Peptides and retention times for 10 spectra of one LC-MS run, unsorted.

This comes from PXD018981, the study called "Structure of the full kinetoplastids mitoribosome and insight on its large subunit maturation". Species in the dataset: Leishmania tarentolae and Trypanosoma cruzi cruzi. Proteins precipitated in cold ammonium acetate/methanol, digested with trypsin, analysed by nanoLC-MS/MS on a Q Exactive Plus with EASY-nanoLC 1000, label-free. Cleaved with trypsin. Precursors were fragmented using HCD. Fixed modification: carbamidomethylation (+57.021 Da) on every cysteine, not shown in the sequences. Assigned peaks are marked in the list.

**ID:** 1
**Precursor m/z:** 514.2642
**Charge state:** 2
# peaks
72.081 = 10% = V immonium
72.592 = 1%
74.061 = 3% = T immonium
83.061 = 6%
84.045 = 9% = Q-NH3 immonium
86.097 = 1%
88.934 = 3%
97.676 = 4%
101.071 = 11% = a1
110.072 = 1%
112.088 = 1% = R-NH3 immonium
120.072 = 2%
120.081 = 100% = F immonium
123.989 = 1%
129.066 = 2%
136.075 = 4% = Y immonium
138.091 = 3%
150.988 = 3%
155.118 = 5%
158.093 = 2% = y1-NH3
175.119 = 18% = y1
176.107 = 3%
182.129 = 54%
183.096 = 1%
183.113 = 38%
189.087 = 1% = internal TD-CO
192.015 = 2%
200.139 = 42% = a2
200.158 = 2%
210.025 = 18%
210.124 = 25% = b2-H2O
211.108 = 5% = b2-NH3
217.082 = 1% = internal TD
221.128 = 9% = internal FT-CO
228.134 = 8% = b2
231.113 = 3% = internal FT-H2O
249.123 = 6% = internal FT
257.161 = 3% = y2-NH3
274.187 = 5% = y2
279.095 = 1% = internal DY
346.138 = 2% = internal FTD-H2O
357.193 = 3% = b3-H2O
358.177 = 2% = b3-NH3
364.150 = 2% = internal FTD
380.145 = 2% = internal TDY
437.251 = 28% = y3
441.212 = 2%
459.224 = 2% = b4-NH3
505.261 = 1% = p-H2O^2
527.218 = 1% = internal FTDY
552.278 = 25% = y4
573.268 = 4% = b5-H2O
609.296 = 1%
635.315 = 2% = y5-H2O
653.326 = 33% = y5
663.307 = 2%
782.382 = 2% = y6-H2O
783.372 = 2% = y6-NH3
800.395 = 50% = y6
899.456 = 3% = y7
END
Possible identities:
* QVFTDYVR - 0.99
tR = 80.7 min

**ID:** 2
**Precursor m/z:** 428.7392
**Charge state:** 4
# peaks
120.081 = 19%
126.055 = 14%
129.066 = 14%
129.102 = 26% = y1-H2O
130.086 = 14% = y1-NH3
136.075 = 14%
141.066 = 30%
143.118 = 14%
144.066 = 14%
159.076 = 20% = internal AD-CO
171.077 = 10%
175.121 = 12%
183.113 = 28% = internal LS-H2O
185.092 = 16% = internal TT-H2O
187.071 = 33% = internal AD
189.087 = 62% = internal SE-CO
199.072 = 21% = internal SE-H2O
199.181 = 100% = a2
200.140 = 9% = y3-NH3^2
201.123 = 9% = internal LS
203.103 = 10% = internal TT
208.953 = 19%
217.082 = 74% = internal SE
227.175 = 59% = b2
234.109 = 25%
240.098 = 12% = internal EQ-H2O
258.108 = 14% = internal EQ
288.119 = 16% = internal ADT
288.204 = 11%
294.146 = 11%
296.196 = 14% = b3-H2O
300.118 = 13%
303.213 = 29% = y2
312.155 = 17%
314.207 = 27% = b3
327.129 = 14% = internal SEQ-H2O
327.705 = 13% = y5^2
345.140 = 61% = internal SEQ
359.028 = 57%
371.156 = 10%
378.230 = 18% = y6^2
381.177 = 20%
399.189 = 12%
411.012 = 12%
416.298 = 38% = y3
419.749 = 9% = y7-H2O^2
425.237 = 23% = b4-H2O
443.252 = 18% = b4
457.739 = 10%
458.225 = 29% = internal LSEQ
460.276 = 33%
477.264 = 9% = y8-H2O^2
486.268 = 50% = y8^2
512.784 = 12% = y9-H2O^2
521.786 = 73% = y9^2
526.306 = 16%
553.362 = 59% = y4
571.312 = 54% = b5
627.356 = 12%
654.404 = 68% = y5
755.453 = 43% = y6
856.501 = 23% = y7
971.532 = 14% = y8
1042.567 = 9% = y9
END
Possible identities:
* LLSEQVADTTTHLRK - 0.99
tR = 68.6 min

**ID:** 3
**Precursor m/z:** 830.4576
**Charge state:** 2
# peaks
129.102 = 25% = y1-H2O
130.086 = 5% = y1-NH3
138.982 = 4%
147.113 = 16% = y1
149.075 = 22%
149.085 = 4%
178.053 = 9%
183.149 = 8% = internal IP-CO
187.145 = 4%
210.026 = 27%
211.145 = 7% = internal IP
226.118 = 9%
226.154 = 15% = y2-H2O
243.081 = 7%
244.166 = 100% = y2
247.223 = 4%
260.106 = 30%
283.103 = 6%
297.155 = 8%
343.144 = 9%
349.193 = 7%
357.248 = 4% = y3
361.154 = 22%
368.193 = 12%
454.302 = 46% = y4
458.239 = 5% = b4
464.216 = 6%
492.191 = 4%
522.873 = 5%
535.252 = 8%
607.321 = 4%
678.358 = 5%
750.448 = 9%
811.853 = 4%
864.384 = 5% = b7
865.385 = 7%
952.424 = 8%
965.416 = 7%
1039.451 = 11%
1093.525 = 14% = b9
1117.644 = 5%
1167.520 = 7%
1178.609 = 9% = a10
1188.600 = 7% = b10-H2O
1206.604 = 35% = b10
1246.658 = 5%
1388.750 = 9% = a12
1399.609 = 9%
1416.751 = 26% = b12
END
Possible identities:
* DSVRDYQTKIPLPK - 0.99
tR = 80.1 min

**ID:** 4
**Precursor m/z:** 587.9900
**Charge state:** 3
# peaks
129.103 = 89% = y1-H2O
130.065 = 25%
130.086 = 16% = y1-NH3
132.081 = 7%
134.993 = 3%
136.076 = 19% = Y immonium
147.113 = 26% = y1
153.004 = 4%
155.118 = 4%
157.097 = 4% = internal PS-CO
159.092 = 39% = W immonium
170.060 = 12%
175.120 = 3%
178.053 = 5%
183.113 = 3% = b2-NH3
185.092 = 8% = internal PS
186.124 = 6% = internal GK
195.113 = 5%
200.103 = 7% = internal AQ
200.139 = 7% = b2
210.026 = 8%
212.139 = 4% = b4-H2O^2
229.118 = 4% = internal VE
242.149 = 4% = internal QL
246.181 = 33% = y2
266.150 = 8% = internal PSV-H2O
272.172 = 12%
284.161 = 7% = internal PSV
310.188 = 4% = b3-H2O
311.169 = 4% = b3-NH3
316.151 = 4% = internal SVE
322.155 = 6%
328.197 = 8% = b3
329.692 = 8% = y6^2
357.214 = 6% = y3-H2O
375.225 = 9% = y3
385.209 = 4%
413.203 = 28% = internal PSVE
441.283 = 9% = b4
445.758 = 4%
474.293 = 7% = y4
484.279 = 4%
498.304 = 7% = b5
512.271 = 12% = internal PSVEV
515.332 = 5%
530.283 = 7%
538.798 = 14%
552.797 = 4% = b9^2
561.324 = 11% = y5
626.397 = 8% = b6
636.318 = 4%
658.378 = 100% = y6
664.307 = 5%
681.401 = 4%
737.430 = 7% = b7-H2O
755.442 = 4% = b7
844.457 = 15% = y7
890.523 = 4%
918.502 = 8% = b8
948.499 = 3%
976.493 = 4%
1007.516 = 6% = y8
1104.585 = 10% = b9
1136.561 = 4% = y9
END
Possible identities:
* KAQLGKEYWPSVEVK - 0.99
tR = 84.6 min

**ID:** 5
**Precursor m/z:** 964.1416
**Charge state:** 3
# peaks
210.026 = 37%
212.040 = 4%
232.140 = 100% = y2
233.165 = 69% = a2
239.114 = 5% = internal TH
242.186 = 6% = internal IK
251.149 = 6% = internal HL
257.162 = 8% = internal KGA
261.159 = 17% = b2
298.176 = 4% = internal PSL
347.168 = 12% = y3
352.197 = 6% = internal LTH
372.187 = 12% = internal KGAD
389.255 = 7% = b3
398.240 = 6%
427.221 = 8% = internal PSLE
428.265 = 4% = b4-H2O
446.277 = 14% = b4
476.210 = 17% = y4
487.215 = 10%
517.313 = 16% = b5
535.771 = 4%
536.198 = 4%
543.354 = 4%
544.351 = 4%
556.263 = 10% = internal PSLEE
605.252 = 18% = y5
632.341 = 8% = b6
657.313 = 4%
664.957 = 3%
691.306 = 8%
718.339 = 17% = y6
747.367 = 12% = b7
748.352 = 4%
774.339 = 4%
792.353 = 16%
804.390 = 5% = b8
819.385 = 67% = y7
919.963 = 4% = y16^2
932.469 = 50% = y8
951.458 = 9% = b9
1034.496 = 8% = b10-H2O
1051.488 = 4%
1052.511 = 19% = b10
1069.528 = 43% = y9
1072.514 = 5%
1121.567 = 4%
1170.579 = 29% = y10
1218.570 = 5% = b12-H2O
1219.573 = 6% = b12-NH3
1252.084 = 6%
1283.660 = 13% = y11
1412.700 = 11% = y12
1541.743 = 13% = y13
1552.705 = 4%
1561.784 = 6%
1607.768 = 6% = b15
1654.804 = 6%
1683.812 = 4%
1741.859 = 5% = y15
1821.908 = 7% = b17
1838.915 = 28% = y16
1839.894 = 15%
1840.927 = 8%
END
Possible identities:
* FIKGADDGFTPSLEELTHLTLEEDGR - 0.99
tR = 133.9 min

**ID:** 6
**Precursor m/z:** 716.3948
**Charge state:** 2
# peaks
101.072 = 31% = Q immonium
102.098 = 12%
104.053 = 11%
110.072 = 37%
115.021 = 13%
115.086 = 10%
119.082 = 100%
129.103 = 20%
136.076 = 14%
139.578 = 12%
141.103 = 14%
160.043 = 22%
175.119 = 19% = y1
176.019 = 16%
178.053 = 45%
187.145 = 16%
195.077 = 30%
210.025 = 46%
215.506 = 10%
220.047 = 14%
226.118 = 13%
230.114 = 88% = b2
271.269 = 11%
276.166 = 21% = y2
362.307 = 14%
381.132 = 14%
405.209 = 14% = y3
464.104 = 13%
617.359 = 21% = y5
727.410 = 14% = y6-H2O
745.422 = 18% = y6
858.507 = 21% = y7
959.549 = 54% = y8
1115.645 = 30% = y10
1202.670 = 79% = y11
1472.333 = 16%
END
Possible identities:
* TQSGVTLQLVETR - 0.99
tR = 92.3 min

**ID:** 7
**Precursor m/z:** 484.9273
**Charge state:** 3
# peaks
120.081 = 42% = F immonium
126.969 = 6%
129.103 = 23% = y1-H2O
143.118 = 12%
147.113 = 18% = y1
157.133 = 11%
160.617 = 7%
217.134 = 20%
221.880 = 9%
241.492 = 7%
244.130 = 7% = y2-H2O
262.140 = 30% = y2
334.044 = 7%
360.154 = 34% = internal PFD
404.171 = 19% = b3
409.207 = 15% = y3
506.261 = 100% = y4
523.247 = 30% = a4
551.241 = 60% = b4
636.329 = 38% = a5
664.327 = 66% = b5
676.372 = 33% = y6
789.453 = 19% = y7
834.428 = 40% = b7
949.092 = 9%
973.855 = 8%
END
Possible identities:
* RCSFILGIPFDK - 0.99
tR = 122.9 min

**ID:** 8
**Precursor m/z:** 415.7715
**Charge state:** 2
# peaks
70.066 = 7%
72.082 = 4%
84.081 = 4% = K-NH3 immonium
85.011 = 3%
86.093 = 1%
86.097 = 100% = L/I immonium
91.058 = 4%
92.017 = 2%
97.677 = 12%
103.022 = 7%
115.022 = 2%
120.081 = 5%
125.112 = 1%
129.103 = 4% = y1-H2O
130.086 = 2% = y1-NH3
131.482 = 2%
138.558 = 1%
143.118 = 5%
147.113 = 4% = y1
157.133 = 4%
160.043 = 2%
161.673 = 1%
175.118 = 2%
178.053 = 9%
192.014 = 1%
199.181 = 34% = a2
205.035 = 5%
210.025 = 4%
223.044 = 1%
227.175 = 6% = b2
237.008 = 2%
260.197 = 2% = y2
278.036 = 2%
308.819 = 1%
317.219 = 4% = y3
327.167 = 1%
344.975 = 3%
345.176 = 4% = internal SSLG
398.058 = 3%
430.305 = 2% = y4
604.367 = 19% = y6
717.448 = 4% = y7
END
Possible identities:
* LLSSLGLK - 0.99
tR = 82.8 min

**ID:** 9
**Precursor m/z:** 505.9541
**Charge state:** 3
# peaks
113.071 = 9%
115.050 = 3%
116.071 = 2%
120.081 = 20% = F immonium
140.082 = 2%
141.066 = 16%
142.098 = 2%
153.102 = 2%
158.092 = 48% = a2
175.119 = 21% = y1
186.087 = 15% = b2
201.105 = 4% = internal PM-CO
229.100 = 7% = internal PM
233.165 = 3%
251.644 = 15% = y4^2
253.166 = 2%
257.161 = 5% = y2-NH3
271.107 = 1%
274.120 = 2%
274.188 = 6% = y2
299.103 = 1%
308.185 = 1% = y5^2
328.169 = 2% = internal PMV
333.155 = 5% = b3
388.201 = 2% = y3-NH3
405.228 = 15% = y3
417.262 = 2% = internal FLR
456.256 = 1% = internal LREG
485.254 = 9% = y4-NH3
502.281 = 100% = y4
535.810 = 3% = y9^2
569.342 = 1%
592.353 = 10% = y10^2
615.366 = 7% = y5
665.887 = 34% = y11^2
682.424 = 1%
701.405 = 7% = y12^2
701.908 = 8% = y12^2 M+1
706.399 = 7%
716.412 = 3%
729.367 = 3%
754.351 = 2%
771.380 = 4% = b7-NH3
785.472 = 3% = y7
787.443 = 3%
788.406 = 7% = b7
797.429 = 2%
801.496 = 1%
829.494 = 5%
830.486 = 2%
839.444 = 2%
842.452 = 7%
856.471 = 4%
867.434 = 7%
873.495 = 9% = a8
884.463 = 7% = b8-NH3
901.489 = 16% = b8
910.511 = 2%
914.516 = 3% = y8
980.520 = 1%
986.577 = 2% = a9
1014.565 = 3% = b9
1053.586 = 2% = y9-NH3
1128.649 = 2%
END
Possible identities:
* NAFLREGLLPMVR - 0.99
tR = 119.7 min

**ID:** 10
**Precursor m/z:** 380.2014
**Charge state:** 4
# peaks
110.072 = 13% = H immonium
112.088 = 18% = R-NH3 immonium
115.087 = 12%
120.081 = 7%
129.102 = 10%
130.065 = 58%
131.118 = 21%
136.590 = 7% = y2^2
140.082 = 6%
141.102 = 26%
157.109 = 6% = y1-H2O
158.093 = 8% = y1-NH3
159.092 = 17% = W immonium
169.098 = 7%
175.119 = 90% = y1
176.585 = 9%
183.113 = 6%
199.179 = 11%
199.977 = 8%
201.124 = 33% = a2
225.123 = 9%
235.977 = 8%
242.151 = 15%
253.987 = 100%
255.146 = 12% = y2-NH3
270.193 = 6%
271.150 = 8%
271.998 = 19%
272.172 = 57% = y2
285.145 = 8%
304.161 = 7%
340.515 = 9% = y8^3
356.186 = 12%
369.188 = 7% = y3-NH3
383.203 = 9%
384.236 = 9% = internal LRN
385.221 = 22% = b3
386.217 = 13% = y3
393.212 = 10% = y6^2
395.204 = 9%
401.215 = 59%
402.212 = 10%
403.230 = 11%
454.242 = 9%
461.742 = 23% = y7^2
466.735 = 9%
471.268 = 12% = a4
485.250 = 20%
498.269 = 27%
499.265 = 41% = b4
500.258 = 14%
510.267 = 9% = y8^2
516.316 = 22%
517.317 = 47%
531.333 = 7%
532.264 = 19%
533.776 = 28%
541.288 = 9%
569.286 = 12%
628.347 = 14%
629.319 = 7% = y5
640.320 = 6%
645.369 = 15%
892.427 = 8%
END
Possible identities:
* DLRNPHRGWNPR - 0.99
Probably mixed in: APERWPPER [z=3] - b2 169.098, y2 304.161, y3 401.215, b4 454.242, y4 498.269, b5 640.320
tR = 47.9 min